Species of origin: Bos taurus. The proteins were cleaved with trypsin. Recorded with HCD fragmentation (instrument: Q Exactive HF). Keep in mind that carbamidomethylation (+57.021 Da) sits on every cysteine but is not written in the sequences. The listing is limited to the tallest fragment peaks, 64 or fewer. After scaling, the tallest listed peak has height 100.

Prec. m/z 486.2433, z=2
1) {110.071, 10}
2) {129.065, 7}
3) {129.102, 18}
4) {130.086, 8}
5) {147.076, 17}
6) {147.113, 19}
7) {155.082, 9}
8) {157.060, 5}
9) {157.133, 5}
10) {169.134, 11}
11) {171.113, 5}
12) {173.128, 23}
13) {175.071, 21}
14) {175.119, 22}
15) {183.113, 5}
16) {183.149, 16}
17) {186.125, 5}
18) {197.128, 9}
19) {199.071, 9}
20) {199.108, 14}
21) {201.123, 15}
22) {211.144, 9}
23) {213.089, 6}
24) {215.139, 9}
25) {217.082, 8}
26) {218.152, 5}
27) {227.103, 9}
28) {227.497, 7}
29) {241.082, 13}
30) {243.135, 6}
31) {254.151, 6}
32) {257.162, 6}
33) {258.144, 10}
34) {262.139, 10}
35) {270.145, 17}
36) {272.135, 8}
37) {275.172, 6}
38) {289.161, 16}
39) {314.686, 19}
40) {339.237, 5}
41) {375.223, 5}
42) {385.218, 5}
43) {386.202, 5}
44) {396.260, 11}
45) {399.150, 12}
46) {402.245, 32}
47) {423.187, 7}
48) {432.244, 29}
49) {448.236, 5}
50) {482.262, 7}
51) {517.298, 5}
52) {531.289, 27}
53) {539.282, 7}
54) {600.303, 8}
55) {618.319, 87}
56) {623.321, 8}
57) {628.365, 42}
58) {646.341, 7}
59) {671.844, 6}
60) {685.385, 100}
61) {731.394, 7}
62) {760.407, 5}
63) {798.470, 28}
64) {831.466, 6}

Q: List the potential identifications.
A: (-17.03)-QEISEINR 99%

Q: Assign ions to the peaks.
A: y1 (175.119); a2 (213.089); b2 (241.082); y2-NH3 (272.135); y2 (289.161); y3-NH3 (385.218); y3 (402.245); b4-H2O (423.187); y4 (531.289); y5-H2O (600.303); y5 (618.319); y6 (731.394)